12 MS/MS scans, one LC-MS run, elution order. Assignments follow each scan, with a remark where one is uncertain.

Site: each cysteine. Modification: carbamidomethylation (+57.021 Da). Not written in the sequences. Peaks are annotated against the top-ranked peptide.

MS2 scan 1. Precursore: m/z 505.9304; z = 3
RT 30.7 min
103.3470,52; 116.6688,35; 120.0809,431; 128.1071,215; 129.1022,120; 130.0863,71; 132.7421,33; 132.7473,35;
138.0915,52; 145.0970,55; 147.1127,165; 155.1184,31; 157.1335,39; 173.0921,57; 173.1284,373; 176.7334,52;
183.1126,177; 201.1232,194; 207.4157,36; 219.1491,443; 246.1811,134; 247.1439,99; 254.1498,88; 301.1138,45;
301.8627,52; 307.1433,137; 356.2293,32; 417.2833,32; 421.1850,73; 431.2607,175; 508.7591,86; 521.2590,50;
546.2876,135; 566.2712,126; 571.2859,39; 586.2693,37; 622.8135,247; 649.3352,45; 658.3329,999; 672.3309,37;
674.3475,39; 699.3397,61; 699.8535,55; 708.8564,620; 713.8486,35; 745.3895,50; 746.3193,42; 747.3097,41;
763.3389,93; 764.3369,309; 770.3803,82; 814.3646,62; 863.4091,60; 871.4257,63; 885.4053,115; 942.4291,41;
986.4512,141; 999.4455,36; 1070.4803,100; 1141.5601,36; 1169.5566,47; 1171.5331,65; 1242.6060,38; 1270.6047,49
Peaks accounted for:
658.3329  y13++
708.8564  y14++
173.1284  a2
622.8135  y12++
201.1232  b2
183.1126  b2-H2O
431.2607  y4
147.1127  y1
546.2876  y5
246.1811  y2
566.2712  y11++
129.1022  y1-H2O
254.1498  b3-H2O
508.7591  y10++
130.0863  y1-NH3
173.0921  int TA
699.8535  y14-H2O++
145.0970  int TA-CO
745.3895  y8
1270.6047  b13
301.1138  int N(+0.98)GQ
674.3475  y7
1242.6060  a13
356.2293  y3-H2O
Best candidate: VTAIDRDAGAN(+0.98)GQVK [99%]
Modified residues: deamidation on N11 | Precursor error: +0.3 ppm | Backbone bonds with an ion: 11 of 14 | Protein: Protocadherin Fat 4 (FAT4, A0A2B4T2G2)

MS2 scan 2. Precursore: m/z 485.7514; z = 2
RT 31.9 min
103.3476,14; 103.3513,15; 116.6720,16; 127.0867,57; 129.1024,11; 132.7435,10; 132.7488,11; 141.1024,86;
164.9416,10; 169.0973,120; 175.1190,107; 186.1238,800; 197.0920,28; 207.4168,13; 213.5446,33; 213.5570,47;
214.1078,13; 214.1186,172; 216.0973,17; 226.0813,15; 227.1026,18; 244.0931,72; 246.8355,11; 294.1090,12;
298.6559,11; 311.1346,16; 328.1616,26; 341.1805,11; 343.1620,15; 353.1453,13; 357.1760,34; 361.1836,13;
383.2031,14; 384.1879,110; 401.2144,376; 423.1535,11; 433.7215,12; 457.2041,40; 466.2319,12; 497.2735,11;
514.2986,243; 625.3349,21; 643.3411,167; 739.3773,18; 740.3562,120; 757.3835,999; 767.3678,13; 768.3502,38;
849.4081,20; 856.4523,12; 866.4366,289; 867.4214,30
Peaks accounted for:
757.3835  y6
186.1238  a2
401.2144  y3
514.2986  y4
214.1186  b2
643.3411  y5
740.3562  y6-NH3
384.1879  y3-NH3
175.1190  y1
244.0931  int NE
457.2041  b4
357.1760  int NEI
197.0920  b2-NH3
328.1616  b3
625.3349  y5-H2O
739.3773  y6-H2O
227.1026  int PE
216.0973  int NE-CO
311.1346  b3-NH3
226.0813  int NE-H2O
343.1620  int VNE
383.2031  y3-H2O
856.4523  y7
497.2735  y4-NH3
Best candidate: NVNEIPER [99%]
Modified residues: none | Precursor error: +0.3 ppm | Backbone bonds with an ion: 6 of 7 | Protein: Hemicentin-1 (HMCN1, A0A2B4SKM3) | Termini: one end was not made by the enzyme

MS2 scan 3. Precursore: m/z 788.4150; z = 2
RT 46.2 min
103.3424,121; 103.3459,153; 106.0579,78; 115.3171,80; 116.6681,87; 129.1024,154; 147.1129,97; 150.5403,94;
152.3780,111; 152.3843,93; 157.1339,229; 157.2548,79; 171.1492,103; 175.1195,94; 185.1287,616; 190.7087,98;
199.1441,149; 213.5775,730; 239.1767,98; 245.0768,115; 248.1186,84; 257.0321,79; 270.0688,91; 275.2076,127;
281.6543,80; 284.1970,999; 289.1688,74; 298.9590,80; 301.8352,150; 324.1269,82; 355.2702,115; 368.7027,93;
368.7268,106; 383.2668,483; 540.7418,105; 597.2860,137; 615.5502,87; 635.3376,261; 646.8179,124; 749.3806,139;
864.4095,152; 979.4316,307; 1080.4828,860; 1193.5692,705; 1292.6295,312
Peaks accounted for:
284.1970  b3
1080.4828  y10
1193.5692  y11
185.1287  b2
383.2668  b4
1292.6295  y12
979.4316  y9
635.3376  y6
157.1339  a2
129.1024  y1-H2O
864.4095  y8
199.1441  int VV
749.3806  y7
597.2860  y11++
275.2076  y2
646.8179  y12++
355.2702  a4
540.7418  y10++
171.1492  int VV-CO
147.1129  y1
Best candidate: ALVVITDN(+0.98)NSGTDKK [95%]
Modified residues: deamidation on N8 | Precursor error: +0.2 ppm | Backbone bonds with an ion: 10 of 14 | Protein: Hemicentin-like protein (g11674, M1HHN9)

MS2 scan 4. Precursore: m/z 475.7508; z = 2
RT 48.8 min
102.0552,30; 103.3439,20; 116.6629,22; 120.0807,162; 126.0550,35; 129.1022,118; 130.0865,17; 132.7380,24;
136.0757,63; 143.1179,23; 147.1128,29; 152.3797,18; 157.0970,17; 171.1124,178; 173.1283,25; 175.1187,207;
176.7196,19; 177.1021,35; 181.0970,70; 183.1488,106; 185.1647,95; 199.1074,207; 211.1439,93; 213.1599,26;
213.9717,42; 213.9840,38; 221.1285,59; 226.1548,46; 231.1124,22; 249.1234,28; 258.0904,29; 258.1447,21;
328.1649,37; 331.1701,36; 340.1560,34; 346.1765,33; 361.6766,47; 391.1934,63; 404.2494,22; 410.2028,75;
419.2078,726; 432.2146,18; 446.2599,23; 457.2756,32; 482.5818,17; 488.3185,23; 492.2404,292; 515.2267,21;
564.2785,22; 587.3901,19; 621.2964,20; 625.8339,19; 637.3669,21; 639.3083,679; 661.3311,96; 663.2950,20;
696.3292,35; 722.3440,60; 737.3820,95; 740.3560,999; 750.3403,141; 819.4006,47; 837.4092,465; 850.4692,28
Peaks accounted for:
740.3560  y6
419.2078  y7++
639.3083  y5
837.4092  y7
492.2404  y4
175.1187  y1
199.1074  int PT
171.1124  int PT-CO
120.0807  F immonium
183.1488  a2
211.1439  b2
410.2028  y7-H2O++
181.0970  int PT-H2O
391.1934  y3
722.3440  y6-H2O
221.1285  int TF-CO
361.6766  y6-H2O++
819.4006  y7-H2O
328.1649  int PTF-H2O
346.1765  int PTF
249.1234  int TF
231.1124  int TF-H2O
621.2964  y5-H2O
663.2950  int PTFTTD
Best candidate: IPTFTTDR [99%]
Modified residues: none | Precursor error: +0.2 ppm | Backbone bonds with an ion: 6 of 7 | Termini: one end was not made by the enzyme

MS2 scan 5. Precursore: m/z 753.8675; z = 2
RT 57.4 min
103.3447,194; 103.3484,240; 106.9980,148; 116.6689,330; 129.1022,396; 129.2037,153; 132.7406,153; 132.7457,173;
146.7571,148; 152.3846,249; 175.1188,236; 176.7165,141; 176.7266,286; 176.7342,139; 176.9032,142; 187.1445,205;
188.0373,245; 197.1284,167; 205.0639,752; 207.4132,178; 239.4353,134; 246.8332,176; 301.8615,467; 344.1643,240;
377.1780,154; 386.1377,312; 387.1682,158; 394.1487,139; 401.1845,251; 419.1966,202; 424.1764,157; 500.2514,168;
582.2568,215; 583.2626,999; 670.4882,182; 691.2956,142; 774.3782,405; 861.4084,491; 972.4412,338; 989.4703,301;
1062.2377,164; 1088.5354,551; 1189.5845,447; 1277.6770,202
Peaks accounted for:
205.0639  b2
1088.5354  y9
861.4084  y7
1189.5845  y10
774.3782  y6
129.1022  y1-H2O
972.4412  y8-NH3
989.4703  y8
401.1845  b4-H2O
419.1966  b4
500.2514  b5-H2O
Best candidate: GM(+15.99)ITVQSPN(+0.98)TQWK [70%]; alternatively GM(+15.99)ITVQSPNTQ(+0.98)WK [20%]

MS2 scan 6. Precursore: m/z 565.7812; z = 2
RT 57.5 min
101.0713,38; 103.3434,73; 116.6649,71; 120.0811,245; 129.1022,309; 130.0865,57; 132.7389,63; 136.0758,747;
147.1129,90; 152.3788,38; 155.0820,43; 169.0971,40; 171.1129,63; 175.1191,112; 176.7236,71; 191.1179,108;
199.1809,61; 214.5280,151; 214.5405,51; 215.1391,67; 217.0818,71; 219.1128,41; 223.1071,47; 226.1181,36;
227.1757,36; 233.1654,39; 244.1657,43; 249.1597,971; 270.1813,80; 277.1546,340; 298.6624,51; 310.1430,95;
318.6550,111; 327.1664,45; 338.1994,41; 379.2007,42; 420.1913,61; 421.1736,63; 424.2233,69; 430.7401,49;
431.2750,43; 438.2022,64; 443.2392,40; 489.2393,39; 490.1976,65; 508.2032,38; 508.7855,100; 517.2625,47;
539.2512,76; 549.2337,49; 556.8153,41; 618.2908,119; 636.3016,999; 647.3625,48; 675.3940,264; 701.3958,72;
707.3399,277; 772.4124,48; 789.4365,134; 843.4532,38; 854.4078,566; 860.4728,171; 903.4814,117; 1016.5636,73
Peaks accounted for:
636.3016  y5
249.1597  a2
136.0758  Y immonium
854.4078  y7
277.1546  b2
129.1022  y1-H2O
707.3399  y6
120.0811  F immonium
618.2908  y5-H2O
318.6550  y5++
191.1179  int FA-CO
310.1430  y2
147.1129  y1
539.2512  y4
424.2233  b3
490.1976  int PTQM(+31.99)
438.2022  y3
421.1736  y3-NH3
420.1913  y3-H2O
130.0865  y1-NH3
327.1664  int PTQ
219.1128  int FA
169.0971  int AP
101.0713  Q immonium
Best candidate: YIFAPTQM(+31.99)K [90%]
Modified residues: dioxidation on M8 | Precursor error: +0.1 ppm | Backbone bonds with an ion: 7 of 8 | Protein: Vitellogenin (AWC38_SpisGene2954, A0A2B4SSW5)

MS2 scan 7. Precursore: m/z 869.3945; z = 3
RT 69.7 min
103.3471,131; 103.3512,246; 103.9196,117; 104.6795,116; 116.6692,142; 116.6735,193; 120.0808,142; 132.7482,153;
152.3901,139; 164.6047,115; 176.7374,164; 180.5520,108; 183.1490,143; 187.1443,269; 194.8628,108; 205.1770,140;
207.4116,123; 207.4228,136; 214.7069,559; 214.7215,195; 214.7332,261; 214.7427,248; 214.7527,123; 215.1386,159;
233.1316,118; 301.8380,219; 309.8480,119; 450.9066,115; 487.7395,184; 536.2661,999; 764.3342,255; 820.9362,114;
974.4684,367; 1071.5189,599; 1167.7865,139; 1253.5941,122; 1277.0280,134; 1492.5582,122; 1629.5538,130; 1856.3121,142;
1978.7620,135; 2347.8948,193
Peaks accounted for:
536.2661  y10++
1071.5189  y10
974.4684  y9
187.1443  a2
764.3342  y7
487.7395  y9++
215.1386  b2
120.0808  F immonium
Best candidate: TLFTNCHEDVDTTPPIAGECTAR with an M+1 precursor [60%]

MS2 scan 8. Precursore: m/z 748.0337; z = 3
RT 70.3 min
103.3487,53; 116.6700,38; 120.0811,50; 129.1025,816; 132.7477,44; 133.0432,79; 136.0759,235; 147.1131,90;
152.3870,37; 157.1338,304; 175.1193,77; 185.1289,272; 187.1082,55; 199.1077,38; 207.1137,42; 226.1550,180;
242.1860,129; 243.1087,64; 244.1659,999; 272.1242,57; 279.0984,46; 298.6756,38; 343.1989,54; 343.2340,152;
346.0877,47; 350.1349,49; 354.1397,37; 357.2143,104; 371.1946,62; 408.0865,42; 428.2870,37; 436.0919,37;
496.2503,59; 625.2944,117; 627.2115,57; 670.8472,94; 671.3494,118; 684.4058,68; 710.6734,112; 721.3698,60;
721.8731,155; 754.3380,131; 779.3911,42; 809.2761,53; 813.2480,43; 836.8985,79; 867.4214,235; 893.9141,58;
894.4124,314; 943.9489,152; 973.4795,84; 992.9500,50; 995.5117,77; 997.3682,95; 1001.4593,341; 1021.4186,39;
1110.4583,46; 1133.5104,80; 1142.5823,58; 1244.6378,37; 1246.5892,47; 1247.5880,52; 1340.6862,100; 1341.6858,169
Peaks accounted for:
136.0759  Y immonium
867.4214  y7
754.3380  y6
242.1860  b2
671.3494  y11++ isotope
625.2944  y5
357.2143  b3
1340.6862  y11
670.8472  y11++
175.1193  y1
995.5117  y8
721.3698  y12++
496.2503  y4
1142.5823  y9
893.9141  y15++
343.1989  int KDV
1247.5880  b11
120.0811  F immonium
346.0877  int N(+0.98)DD
Best candidate: LKDVN(+0.98)DDTPTFKLEEYSAR [80%]

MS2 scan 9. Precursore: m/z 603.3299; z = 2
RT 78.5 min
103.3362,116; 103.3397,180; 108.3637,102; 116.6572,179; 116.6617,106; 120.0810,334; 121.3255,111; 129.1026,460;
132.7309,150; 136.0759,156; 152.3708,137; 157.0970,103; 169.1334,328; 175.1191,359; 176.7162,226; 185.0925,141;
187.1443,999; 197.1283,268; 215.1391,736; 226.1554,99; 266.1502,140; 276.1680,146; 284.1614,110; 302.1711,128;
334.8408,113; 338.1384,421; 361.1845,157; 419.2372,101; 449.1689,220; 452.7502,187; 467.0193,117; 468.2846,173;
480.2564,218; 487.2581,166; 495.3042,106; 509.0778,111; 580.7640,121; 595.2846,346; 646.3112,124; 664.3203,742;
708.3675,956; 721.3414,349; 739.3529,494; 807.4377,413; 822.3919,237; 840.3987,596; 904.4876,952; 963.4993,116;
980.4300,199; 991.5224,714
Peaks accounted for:
187.1443  a2
708.3675  y5
904.4876  y7
215.1391  b2
991.5224  y8
807.4377  y6
175.1191  y1
595.2846  y4
197.1283  b2-H2O
452.7502  y7++
487.2581  y8-H2O++
185.0925  int SP
302.1711  b3
284.1614  b3-H2O
157.0970  int SP-CO
Best candidate: TLSPVLTTW(+31.99)R [85%]
Modified residues: dioxidation on W9 | Precursor error: +0.0 ppm | Backbone bonds with an ion: 6 of 9 | Protein: Apolipophorin (2, A0A2B4RUI0)

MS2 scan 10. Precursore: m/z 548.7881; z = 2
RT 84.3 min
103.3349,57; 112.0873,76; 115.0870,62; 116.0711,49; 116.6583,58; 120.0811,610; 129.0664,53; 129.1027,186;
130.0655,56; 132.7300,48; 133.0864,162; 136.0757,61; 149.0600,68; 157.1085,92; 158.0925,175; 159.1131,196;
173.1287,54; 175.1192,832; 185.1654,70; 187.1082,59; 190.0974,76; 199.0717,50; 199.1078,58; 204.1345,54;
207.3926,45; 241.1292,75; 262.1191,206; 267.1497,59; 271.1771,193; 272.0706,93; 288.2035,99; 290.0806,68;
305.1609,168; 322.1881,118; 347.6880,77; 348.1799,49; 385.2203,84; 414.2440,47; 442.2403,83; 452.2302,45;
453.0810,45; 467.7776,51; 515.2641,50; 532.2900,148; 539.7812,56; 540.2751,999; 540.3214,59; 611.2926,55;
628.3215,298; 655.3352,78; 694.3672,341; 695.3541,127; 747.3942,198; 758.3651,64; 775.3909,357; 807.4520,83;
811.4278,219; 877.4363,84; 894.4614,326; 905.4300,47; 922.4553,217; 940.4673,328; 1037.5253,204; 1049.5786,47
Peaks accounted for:
540.2751  precursor-NH3++
175.1192  y1
120.0811  F immonium
775.3909  b6
940.4673  y7
894.4614  a7
628.3215  b5
811.4278  y6
922.4553  b7
747.3942  a6
158.0925  y1-NH3
305.1609  y2-NH3
322.1881  y2
157.1085  y1-H2O
442.2403  b4
655.3352  y4
112.0873  R-NH3 immonium
758.3651  b6-NH3
539.7812  precursor-H2O++
611.2926  b5-NH3
414.2440  a4
905.4300  b7-NH3
452.2302  y3-NH3
Best candidate: REGVWFFR [99%]
Modified residues: none | Precursor error: +0.2 ppm | Backbone bonds with an ion: 6 of 7 | Protein: Sushi domain-containing protein (M1TA67) | Termini: one end was not made by the enzyme

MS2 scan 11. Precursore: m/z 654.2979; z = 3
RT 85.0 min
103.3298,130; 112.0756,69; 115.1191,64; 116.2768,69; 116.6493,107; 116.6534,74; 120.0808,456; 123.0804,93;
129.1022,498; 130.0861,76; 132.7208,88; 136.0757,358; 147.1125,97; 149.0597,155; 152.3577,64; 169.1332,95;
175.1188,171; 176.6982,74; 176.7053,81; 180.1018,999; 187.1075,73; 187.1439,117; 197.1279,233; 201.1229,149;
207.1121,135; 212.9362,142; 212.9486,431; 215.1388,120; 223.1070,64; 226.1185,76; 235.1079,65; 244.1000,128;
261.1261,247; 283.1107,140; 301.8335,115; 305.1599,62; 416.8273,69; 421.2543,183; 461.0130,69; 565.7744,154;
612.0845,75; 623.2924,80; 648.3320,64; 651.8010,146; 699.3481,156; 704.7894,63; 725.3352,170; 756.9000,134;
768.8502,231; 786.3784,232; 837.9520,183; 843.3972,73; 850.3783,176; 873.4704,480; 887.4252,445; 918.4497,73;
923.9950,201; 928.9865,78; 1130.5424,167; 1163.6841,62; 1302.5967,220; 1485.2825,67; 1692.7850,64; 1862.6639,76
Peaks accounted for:
120.0808  F immonium
887.4252  y7
136.0757  Y immonium
261.1261  b2
197.1279  b2-CH4SO
786.3784  y6
768.8502  y13++
1302.5967  y11
421.2543  y3
850.3783  y14++
175.1188  y1
725.3352  y12++
1130.5424  y9
699.3481  y5
565.7744  y9++
651.8010  y11++
623.2924  y10++
305.1599  y2-NH3
Best candidate: LM(+15.99)YSFGN(+0.98)DKTSYDVFR with an M+1 precursor [85%]
Modified residues: oxidation on M2 and deamidation on N7 | Backbone bonds with an ion: 11 of 15 | Protein: Protein dachsous (ds, A0A2B4RUG8)

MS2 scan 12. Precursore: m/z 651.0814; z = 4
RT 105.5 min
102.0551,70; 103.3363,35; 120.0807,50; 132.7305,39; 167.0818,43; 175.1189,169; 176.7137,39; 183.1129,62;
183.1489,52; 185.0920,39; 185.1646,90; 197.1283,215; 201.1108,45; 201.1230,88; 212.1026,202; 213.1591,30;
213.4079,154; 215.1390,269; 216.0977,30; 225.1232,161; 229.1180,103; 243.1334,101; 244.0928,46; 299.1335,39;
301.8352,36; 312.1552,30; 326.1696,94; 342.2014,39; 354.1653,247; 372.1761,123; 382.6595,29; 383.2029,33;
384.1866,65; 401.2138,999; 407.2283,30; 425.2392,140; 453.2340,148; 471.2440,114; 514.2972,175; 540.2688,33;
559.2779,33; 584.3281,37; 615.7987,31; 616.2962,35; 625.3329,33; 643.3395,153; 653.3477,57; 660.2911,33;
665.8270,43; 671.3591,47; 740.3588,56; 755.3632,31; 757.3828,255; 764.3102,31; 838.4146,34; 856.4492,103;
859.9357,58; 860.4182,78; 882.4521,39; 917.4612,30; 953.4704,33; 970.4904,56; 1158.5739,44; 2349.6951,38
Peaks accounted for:
401.2138  y3
215.1390  a2
757.3828  y6
354.1653  b3-H2O
212.1026  int PN
514.2972  y4
175.1189  y1
225.1232  b2-H2O
643.3395  y5
453.2340  b4-H2O
372.1761  b3
471.2440  b4
229.1180  int EV
856.4492  y7
243.1334  b2
185.1646  int VI-CO
201.1230  int IS
102.0551  a1
384.1866  y3-NH3
183.1129  int IS-H2O
653.3477  b6-H2O
740.3588  y6-NH3
970.4904  y8
671.3591  b6
244.0928  int NE
201.1108  y3++
1158.5739  y10
167.0818  int SP-H2O
342.2014  int LEV
185.0920  int SP
882.4521  b8
299.1335  int SPN
584.3281  b5
660.2911  int PNPLD(+23.96)V
953.4704  y8-NH3
383.2029  y3-H2O
625.3329  y5-H2O
755.3632  y13++
216.0977  int TN
213.1591  int VI
Best candidate: ELEVISPNPLDVISTNVNEIPER, carrying an aluminium ion in place of three protons (+23.958 Da) at an undetermined site [90%]
Protein: Hemicentin-1 (HMCN1, A0A2B4SKM3)

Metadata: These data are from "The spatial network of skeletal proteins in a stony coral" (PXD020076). The sample was obtained from Stylophora pistillata. Bleached skeletal powder cross-linked with BS3 (5 or 10 mM), decalcified in 0.5 M EDTA into soluble and insoluble fractions, SDS-PAGE stacked, in-gel trypsin digestion; C18 reversed-phase LC-MS/MS on Q Exactive HF, cross-link search. Sample conditions: material: skeleton (cleaned skeletal powder); treatment: BS3 cross-linking; extract: EDTA-soluble skeletal organic matrix. Enzyme used for proteolysis: trypsin. The experiment used Q Exactive HF as its mass spectrometer.